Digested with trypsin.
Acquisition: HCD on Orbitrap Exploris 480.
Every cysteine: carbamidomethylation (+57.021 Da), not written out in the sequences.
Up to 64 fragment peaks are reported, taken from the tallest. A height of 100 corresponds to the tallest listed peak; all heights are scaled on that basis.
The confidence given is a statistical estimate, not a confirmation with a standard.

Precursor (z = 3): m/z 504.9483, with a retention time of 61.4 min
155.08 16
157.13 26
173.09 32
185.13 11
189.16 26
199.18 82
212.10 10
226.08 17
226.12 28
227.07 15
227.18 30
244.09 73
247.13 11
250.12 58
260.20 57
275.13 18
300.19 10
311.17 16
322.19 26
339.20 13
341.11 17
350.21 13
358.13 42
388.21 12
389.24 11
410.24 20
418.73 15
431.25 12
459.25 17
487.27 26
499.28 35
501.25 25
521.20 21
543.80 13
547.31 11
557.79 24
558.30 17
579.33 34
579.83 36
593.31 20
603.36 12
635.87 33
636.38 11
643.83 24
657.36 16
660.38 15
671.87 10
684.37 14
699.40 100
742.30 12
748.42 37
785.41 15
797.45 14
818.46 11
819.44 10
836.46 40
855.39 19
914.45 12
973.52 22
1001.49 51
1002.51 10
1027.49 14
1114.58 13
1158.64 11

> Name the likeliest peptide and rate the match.
LLTALSETHATDLK, probability 99%

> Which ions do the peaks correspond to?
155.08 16 unassigned
157.13 26 unassigned
173.09 32 unassigned
185.13 11 unassigned
189.16 26 unassigned
199.18 82 a2
212.10 10 unassigned
226.08 17 unassigned
226.12 28 unassigned
227.07 15 unassigned
227.18 30 b2
244.09 73 unassigned
247.13 11 unassigned
250.12 58 unassigned
260.20 57 y2
275.13 18 unassigned
300.19 10 unassigned
311.17 16 unassigned
322.19 26 unassigned
339.20 13 unassigned
341.11 17 unassigned
350.21 13 unassigned
358.13 42 unassigned
388.21 12 unassigned
389.24 11 unassigned
410.24 20 unassigned
418.73 15 unassigned
431.25 12 unassigned
459.25 17 y4-17
487.27 26 unassigned
499.28 35 unassigned
501.25 25 y9^2
521.20 21 unassigned
543.80 13 unassigned
547.31 11 y5
557.79 24 y10^2
558.30 17 unassigned
579.33 34 unassigned
579.83 36 unassigned
593.31 20 y11^2
603.36 12 unassigned
635.87 33 unassigned
636.38 11 unassigned
643.83 24 y12^2
657.36 16 unassigned
660.38 15 unassigned
671.87 10 unassigned
684.37 14 y6
699.40 100 unassigned
742.30 12 unassigned
748.42 37 unassigned
785.41 15 y7
797.45 14 unassigned
818.46 11 unassigned
819.44 10 unassigned
836.46 40 unassigned
855.39 19 unassigned
914.45 12 y8
973.52 22 unassigned
1001.49 51 y9
1002.51 10 unassigned
1027.49 14 unassigned
1114.58 13 y10
1158.64 11 unassigned

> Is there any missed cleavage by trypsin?
It has none.

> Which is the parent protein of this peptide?
Uncharacterized protein (BV898_14959, A0A9X6N9S8, Hypsibius exemplaris), residues 208 to 221.